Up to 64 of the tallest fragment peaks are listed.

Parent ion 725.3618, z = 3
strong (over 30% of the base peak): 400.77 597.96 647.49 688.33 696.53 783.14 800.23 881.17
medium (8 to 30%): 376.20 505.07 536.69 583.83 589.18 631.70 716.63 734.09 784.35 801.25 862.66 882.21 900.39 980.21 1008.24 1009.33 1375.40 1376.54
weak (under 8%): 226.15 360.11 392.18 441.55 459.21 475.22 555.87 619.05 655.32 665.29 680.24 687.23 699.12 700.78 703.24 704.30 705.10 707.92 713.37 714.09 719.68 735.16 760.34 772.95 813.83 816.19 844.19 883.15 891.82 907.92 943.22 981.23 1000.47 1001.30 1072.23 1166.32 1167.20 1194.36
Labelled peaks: 360.11 -> y(3), 459.21 -> y(4), 619.05 -> y(5), 734.09 -> y(6), 881.17 -> y(7), 980.21 -> y(8), 1166.32 -> y(9), 583.83 -> y(9)++, 696.53 -> y(11)++, 760.34 -> y(12)++, 783.14 -> b(4), 1008.24 -> b(6), 1194.36 -> b(7), 597.96 -> b(7)++, 907.92 -> b(12)++, 1000.47 -> b(14)++, 687.23 -> y(11)-H2O++, 589.18 -> b(7)-H2O++ or b(7)-NH3++, 647.49 -> b(8)++ or y(10)++, 735.16 -> y(6) M+1, 882.21 -> y(7) M+1, 981.23 -> y(8) M+1, 1167.20 -> y(9) M+1
Possible sequences:
* (+229.16)-YYVQPQWVFDC(+57.02)VNAR, 0.99
Mods: a TMT 6/10/11-plex tag on the N-terminus and carbamidomethylation on C11
Calculated mass: 2173.0618 Da
Precursor error: +0.8 ppm
Explained intensity: 49%
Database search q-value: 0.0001
Protein match: Pescadillo homolog (Pes1, Q9EQ61)
Order not shown by the fragments: Y1-V3, P5-Q6, N13-A14

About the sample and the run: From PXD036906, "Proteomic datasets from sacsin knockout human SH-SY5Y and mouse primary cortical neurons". Species sampled: Mus musculus. Digestion protease: trypsin. Fragmentation mode: CID. Expect fragment mass errors of up to 0.5 m/z.